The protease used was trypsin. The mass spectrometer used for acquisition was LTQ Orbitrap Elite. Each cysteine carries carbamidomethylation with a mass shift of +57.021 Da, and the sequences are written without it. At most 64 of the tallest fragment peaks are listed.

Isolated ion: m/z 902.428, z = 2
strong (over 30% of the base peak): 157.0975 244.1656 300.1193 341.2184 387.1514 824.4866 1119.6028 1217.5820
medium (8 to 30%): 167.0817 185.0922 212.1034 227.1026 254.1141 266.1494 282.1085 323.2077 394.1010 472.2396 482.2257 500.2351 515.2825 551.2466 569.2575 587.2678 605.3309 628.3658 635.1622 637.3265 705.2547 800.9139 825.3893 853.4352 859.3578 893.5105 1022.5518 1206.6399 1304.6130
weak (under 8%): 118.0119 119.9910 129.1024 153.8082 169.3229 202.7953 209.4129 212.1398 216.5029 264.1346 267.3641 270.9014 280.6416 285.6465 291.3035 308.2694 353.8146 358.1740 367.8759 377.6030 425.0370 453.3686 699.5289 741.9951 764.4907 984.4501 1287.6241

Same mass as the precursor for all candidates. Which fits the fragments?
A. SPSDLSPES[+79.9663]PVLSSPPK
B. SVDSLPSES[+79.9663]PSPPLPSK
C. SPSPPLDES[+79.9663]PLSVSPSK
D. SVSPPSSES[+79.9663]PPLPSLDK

The answer is SPSDLSPES[+79.9663]PVLSSPPK, option A. Matched b and y ions stand at 11 for A, 0 for B, 1 for C and 0 for D.

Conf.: high, 98%
Interpreted peaks:
m/z 244.1656: y2+
m/z 341.2184: y3+
m/z 515.2825: y5+
m/z 628.3658: y6+
m/z 824.4866: y8+
m/z 1217.5820: y11+
m/z 1304.6130: y12+
m/z 185.0922: b2+
m/z 387.1514: b4+
m/z 500.2351: b5+
m/z 587.2678: b6+
m/z 129.1024: y1-H2O+
m/z 323.2077: y3-H2O+
m/z 893.5105: y9-H3PO4+
m/z 1022.5518: y10-H3PO4+
m/z 1119.6028: y11-H3PO4+
m/z 1206.6399: y12-H3PO4+
m/z 167.0817: b2-H2O+
m/z 254.1141: b3-H2O+
m/z 482.2257: b5-H2O+
m/z 569.2575: b6-H2O+
m/z 157.0975: a2+
m/z 472.2396: a5+
m/z 853.4352: prec-H3PO4++
m/z 227.1026: PE internal
m/z 282.1085: PSD-H2O internal
m/z 300.1193: PSD internal
m/z 394.1010: PES[+79.9663] internal